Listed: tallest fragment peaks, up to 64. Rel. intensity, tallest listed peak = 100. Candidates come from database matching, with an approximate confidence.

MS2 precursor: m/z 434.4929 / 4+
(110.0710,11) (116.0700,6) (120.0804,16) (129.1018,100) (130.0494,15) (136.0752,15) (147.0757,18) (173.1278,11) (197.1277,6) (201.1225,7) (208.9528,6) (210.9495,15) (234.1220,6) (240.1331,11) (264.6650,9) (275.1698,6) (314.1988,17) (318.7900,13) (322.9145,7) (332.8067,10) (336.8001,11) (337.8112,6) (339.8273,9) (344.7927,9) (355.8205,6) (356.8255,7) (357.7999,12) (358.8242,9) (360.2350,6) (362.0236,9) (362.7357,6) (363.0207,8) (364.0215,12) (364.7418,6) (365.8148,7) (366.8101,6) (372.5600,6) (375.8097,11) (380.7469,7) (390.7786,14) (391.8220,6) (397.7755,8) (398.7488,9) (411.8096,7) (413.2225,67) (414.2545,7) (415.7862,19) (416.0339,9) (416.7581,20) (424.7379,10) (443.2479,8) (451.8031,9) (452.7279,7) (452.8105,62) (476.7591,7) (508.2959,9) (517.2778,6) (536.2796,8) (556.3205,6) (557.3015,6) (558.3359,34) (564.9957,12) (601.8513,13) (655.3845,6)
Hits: {"GKDRVVSLSEKNFKQ": "very likely"}
Mods: none
Formula: C75H127N23O24
Monoisotopic mass: 1733.9424 Da
Mass error: +0.0 ppm
Species: Homo sapiens
Measured neutral mass: 1733.942 Da
Order not shown by the fragments: G1-K2, D3-V5, S7-K11, N12-F13
Annotated peaks: 147.0757 -> y(1) | 275.1698 -> y(2) | 536.2796 -> y(4) | 517.2778 -> y(13)^3 | 556.3205 -> b(5) | 655.3845 -> b(6) | 130.0494 -> y(1)-NH3 | 120.0804 -> immonium F

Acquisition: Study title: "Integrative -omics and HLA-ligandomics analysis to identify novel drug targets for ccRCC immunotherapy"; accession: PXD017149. Species: Homo sapiens. HLA ligandomics of clear cell renal cell carcinoma tumors, paired non-tumor kidney tissue and benign tissues was used to find tumor-exclusive HLA-presented peptides. These were intersected with ccRCC-enriched pathway genes from transcriptomics to propose immunotherapy targets. Conditions of this sample: material: tumor tissue; clinical group: clear cell renal cell carcinoma; extract: HLA class II peptides (Tü39 and L243 immunoprecipitation). Take into account that no protease digestion was applied to these peptides. The instrument in this experiment was LTQ Orbitrap; ions were fragmented by HCD.